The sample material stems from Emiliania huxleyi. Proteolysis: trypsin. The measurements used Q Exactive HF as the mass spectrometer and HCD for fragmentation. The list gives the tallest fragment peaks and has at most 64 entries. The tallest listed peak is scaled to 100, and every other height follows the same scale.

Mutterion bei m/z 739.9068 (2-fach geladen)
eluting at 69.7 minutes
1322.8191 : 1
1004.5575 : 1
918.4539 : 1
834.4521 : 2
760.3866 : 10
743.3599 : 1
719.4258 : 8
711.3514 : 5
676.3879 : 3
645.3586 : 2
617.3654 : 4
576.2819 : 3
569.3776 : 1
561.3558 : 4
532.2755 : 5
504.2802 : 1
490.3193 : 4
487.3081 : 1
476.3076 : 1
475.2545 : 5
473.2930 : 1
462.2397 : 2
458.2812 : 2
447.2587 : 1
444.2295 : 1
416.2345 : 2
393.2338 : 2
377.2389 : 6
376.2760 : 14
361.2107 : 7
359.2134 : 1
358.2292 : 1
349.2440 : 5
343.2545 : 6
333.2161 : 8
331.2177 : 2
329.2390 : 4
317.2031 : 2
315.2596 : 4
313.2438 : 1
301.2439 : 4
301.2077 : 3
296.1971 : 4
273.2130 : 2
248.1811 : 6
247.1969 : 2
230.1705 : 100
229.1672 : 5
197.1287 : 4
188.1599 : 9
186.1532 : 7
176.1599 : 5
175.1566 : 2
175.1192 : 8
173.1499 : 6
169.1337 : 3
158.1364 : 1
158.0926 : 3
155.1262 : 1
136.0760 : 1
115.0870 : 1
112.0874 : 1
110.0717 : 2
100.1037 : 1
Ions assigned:
ion	m/z
y1 +K(+229.16)	376.28
y2 +N	490.32
y3 +A	561.36
y5 +GT	719.43
y6 +D	834.45
y8 +GL	1004.56
b1 +(+229.16)-M	361.21
b2 +N	475.25
b3 +G	532.28
b4 +L	645.36
b5 +D	760.39
b7 +GT	918.45
y2-NH3	473.29
b5-NH3	743.36
a1	333.22
a2	447.26
a3	504.28
a4	617.37
intact tag	230.17
Leading candidate: (+229.16)-MNGLDGTANK(+229.16) [99%]
Mods: a TMT 6/10/11-plex tag on the N-terminus and a TMT 6/10/11-plex tag on K10
Formula: C56[13C]8H109N15[15N]2O20S
Precursor mass error: +1.7 ppm
Cleavages seen: 8 of 9
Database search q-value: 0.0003
Observed mass: 1477.799 Da